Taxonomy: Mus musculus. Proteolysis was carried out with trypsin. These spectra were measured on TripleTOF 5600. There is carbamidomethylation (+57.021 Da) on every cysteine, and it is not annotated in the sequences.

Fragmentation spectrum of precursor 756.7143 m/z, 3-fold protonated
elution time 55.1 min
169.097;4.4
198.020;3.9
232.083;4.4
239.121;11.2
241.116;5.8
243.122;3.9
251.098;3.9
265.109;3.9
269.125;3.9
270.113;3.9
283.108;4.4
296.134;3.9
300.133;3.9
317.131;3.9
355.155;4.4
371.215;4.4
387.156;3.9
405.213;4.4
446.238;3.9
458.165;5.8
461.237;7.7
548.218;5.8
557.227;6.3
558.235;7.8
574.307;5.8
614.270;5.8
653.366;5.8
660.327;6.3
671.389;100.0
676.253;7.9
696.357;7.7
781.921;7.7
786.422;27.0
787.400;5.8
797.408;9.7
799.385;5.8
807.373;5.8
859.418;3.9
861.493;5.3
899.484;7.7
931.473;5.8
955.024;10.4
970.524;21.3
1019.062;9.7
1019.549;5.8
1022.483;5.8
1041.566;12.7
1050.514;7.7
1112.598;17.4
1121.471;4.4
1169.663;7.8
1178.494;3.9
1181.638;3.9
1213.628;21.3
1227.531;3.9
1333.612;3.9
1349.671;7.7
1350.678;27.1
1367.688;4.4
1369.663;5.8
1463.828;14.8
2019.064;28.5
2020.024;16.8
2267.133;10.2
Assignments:
y5: 461.24
y7: 671.39
y8: 786.42
y9: 899.48
y10: 970.52
y11: 1041.57
y12: 1112.60
y13: 1213.63
y16²⁺: 781.92
b12: 1227.53
b12²⁺: 614.27
b16²⁺: 799.39
y7-H2O: 653.37
y21-H2O: 2019.06
y21-NH3: 2020.02
Rank 1: ACQGMSAVIHTAAAIDPLGAASR
How sure: fairly confident
Formula: C94H158N30O31S2; Precursor mass error: +2.6 ppm; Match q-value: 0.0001; Stretches of unproven order: A1-A7, V8-H10, P17-L18, G19-R23